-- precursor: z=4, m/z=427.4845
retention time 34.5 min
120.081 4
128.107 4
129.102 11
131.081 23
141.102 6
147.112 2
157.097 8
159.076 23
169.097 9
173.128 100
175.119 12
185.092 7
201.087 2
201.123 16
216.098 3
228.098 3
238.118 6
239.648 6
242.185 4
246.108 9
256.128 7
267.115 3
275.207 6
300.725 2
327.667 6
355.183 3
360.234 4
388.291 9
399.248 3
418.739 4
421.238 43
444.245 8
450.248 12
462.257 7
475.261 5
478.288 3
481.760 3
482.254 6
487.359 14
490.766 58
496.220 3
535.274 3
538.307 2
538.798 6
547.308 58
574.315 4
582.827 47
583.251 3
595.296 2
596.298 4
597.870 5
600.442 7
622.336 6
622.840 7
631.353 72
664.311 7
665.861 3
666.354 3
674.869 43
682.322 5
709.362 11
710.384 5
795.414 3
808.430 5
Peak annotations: 175.119 (y1 +R), 478.288 (y3 +FR), 239.648 (y3++), 418.739 (y6++ +TKE), 462.257 (y7++ +S), 490.766 (y8++ +G), 547.308 (y9++ +L), 582.827 (y10++ +A), 631.353 (y11++ +P), 421.238 (y11+++), 674.869 (y12++ +S), 450.248 (y12+++), 710.384 (y13++ +A), 201.123 (b2 +SL), 481.760 (y8-H2O++), 482.254 (y8-NH3++), 538.307 (y9-H2O++), 538.798 (y9-NH3++), 574.315 (y10-NH3++), 622.840 (y11-NH3++), 665.861 (y12-H2O++), 666.354 (y12-NH3++), 596.298 (b7-H2O), 173.128 (a2), 131.081 (SA-CO internal), 141.102 (PA-CO internal), 157.097 (SP-CO internal), 159.076 (SA internal), 169.097 (PA internal), 185.092 (SP internal), 228.098 (SAS-H2O internal), 238.118 (ASP-H2O internal), 246.108 (SAS internal), 256.128 (ASP internal), 120.081 (immonium F)
Top candidate: SLSASPALGSTKEFRR (secure, 99%)
Molecular formula: C73H123N23O24 | Monoisotopic mass: 1705.9111 Da | Explained intensity: 81% | Backbone bonds with an ion: 11 of 15 | Precursor neutral mass: 1705.909 Da | Order taken from the database: S1-L2, T11-E13, F14-R15

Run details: Sample species: Homo sapiens. The proteins were cleaved with trypsin. Fragmentation | HCD.